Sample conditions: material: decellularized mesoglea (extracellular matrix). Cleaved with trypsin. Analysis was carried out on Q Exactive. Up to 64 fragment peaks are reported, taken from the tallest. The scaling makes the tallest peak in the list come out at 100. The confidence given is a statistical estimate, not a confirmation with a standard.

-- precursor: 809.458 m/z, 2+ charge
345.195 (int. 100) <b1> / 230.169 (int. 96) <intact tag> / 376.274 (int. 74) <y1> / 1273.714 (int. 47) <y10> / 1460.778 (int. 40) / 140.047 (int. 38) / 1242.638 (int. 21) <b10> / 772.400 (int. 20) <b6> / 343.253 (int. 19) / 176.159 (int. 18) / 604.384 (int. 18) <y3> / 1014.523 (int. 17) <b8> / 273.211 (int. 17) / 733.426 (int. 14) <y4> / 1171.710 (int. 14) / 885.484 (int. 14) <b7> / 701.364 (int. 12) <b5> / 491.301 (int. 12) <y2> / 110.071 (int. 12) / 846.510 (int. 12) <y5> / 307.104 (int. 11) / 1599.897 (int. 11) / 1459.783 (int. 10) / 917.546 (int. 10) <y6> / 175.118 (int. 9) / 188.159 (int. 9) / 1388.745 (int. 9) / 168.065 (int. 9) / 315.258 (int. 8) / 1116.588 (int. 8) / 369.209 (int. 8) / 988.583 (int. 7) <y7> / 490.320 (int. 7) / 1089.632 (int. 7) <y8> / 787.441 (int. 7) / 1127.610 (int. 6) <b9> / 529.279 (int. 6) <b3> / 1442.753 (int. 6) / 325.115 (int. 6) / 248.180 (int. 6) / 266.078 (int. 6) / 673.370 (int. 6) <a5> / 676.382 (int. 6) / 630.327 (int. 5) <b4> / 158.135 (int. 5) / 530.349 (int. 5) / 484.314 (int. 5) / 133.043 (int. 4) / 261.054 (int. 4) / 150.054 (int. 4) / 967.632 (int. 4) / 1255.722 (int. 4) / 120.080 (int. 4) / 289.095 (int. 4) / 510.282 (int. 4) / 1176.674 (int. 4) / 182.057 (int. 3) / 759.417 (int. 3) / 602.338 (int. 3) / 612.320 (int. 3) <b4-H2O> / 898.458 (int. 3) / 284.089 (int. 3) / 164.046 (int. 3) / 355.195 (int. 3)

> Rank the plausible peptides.
[TMT6plex]-DPSTAALELDK[TMT6plex] (very high)

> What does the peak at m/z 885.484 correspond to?
The ion at m/z 885.484 is b7, corresponding to the first 7 residues (DPSTAAL), charge 1+.

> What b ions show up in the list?
b1, b3, b4, b5, b6, b7, b8, b9 and b10.